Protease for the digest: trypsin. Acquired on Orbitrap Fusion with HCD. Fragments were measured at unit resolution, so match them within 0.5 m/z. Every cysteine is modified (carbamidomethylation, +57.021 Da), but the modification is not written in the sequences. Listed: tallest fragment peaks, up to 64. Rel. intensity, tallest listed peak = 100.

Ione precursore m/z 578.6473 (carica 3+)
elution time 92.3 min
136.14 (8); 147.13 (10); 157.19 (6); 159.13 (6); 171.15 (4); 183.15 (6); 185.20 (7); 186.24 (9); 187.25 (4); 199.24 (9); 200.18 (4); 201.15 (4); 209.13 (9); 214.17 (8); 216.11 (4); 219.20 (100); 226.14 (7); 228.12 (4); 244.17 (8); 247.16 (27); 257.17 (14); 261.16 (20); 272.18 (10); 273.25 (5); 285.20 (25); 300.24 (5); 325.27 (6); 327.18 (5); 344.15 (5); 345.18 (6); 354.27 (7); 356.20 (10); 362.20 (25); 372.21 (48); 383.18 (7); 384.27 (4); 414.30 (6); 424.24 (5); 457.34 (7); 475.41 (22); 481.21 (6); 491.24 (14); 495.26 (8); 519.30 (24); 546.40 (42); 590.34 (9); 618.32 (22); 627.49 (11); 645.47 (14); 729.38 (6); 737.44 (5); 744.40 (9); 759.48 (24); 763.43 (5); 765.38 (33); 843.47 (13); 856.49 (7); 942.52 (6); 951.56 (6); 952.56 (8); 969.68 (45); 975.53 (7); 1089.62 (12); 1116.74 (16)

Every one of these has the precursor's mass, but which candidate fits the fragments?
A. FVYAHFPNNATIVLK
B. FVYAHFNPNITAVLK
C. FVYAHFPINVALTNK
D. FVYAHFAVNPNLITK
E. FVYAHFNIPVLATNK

It's C: FVYAHFPINVALTNK. Matched b and y ions stand at 11 for A, 12 for B, 20 for C, 10 for D and 18 for E.

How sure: very strong
Peaks accounted for:
136.14,Y immonium
147.13,y1
219.20,a2
244.17,y2-NH3
247.16,b2
261.16,y2
344.15,y3-H2O
345.18,y3-NH3
362.20,y3
457.34,y4-H2O
475.41,y4
481.21,b4
546.40,y5
590.34,a5
618.32,b5
627.49,y11++ or y6-H2O
645.47,y6
744.40,y13++
759.48,y7
765.38,b6
951.56,y9-H2O
952.56,y9-NH3
969.68,y9
975.53,b8
1089.62,b9
1116.74,y10